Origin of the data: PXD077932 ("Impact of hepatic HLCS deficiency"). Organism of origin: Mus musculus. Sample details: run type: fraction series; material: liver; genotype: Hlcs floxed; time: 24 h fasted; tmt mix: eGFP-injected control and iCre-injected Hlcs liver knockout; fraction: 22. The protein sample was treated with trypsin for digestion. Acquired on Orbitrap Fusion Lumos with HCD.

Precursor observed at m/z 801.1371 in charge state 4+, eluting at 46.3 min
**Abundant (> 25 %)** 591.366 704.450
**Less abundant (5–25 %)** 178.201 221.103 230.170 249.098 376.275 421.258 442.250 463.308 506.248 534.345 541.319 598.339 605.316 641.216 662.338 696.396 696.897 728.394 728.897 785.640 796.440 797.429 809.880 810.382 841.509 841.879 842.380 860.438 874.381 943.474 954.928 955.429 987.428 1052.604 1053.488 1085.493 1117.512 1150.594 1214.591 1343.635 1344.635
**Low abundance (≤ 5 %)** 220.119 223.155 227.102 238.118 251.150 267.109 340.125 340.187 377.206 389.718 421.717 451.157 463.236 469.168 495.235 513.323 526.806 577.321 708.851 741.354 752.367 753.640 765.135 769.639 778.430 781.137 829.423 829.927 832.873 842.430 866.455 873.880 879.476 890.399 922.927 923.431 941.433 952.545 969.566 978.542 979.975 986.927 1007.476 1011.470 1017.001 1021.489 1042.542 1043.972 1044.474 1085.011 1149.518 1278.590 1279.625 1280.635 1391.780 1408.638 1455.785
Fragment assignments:
376.275 → y1 +K[+229.1629]
463.308 → y2 +S
534.345 → y3 +A
591.366 → y4 +G
704.450 → y5 +L
841.509 → y6 +H
421.258 → y6++
969.566 → y7 +Q
377.206 → b1 +[+229.1629]-M[+15.9949]
506.248 → b2 +E
605.316 → b3 +V
662.338 → b4 +G
860.438 → b6 +PT
223.155 → y2-H2O++
952.545 → y7-NH3
598.339 → y9-H2O++
442.250 → b2-CH4SO
541.319 → b3-CH4SO
796.440 → b6-CH4SO
842.430 → b6-H2O
577.321 → a3
227.102 → PE internal
249.098 → EH-H2O internal
251.150 → HL internal
267.109 → EH internal
340.125 → HSD internal
340.187 → PEL internal
469.168 → DEHS internal
230.170 → intact tag
Likeliest peptide: [+229.1629]-M[+15.9949]EVGPTM[+31.9898]VGDEHSDPELMQHLGASK[+229.1629]
Estimated confidence: probable
Molecular formula: C128[13C]8H219N33[15N]2O47S3
Mass error: -0.0 ppm
Share of listed intensity explained: 49%
Bond coverage: 12 of 24
Observed mass: 3200.519 Da
Order not fixed by the main ion series: P5-T6, M7-M18